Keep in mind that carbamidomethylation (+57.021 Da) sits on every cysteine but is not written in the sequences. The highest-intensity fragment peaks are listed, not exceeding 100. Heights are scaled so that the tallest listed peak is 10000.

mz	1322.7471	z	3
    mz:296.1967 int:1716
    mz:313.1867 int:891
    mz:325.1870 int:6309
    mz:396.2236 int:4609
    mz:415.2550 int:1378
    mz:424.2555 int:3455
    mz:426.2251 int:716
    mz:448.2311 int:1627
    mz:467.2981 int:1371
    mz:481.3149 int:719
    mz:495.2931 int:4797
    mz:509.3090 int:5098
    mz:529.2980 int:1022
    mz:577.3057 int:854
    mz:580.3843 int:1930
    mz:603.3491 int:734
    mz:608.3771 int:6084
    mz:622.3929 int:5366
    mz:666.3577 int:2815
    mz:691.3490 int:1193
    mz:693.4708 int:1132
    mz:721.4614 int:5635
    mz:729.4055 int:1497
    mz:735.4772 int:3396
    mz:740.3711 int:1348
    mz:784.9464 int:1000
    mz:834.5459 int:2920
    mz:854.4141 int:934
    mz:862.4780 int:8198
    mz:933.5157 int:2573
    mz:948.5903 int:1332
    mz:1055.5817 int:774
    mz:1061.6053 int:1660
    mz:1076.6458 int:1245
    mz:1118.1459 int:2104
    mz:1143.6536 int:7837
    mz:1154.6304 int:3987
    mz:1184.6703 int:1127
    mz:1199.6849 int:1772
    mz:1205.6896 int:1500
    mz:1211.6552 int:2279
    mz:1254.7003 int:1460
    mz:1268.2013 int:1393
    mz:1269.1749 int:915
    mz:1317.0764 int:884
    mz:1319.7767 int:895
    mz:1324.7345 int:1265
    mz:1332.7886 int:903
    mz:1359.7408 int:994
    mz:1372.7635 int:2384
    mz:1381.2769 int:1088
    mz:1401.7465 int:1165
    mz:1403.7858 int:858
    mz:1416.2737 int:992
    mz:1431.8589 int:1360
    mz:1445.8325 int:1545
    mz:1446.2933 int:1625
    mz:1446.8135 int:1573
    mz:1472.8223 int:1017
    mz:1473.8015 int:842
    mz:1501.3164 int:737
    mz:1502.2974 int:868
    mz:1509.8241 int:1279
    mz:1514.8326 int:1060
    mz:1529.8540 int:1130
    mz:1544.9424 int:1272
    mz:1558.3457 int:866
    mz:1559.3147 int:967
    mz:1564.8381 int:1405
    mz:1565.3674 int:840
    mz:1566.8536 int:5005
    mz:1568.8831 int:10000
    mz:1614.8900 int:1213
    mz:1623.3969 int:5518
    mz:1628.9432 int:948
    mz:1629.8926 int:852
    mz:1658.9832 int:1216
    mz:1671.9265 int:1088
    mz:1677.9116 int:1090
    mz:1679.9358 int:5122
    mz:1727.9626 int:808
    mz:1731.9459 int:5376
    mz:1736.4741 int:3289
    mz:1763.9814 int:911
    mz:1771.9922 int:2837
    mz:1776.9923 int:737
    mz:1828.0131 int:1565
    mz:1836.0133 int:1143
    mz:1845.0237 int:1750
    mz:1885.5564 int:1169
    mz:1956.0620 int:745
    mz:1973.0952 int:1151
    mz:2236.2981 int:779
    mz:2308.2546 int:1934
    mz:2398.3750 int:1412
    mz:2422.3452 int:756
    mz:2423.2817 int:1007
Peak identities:
* 415.26 = y4
* 529.30 = y5 +N
* 666.36 = y6 +H
* 862.48 = y8 +PV
* 933.52 = y9 +A
* 1143.65 = y11 +PL
* 1372.76 = y13 +TQ
* 1568.88 = y15 +PV
* 784.95 = y15²⁺
* 1731.95 = y16 +Y
* 1845.02 = y17 +I
* 1973.10 = y18 +Q
* 1055.58 = y19²⁺ +H
* 2308.25 = y21 +PT
* 1154.63 = y21²⁺
* 1211.66 = y22²⁺ +N
* 1268.20 = y23²⁺ +L
* 1324.73 = y24²⁺ +L
* 1381.28 = y25²⁺ +L
* 1509.82 = y27²⁺ +QE
* 1566.85 = y28²⁺ +N
* 1623.40 = y29²⁺ +L
* 1679.94 = y30²⁺ +L
* 1736.47 = y31²⁺ +L
* 1771.99 = y32²⁺ +A
* 1836.01 = y33²⁺ +Q
* 1885.56 = y34²⁺ +V
* 296.20 = b3 +VPV
* 424.26 = b4 +Q
* 495.29 = b5 +A
* 608.38 = b6 +L
* 721.46 = b7 +L
* 834.55 = b8 +L
* 948.59 = b9 +N
* 1076.65 = b10 +Q
* 1205.69 = b11 +E
* 1431.86 = b13 +LL
* 1544.94 = b14 +L
* 1658.98 = b15 +N
* 1061.61 = b19²⁺
* 1118.15 = b20²⁺ +I
* 1199.68 = b21²⁺ +Y
* 1828.01 = y17-NH3
* 1956.06 = y18-NH3
* 1501.32 = y27-NH3²⁺
* 1558.35 = y28-NH3²⁺
* 1614.89 = y29-NH3²⁺
* 1727.96 = y31-NH3²⁺
* 1403.79 = b25-NH3²⁺
* 467.30 = a5
* 580.38 = a6
* 693.47 = a7
* 1317.08 = precursor-NH3³⁺
* 313.19 = QAL internal
* 325.19 = PVQ internal
* 396.22 = PVQA internal
* 448.23 = PVHN internal
* 509.31 = PVQAL internal
* 577.31 = PTHQI internal
* 622.39 = PVQALL internal
* 740.37 = PTHQIY internal
Top hit: VPVQALLLNQELLLNPTHQIYPVTQPLAPVHNPISV
Reliability: 99%
Elemental formula: C184H297N47O50 | Precursor error: +1.3 ppm | Bond coverage: 26 of 35 | From protein: Beta-casein (CSN2, P05814) | Species: Homo sapiens | Observed mass: 3965.219 Da | Residues whose order the peaks leave open: V1-P2, P16-T17, P22-V23, T24-Q25, P26-L27, P29-V30, P33-V36

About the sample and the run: Source species: Homo sapiens. These are HCD spectra.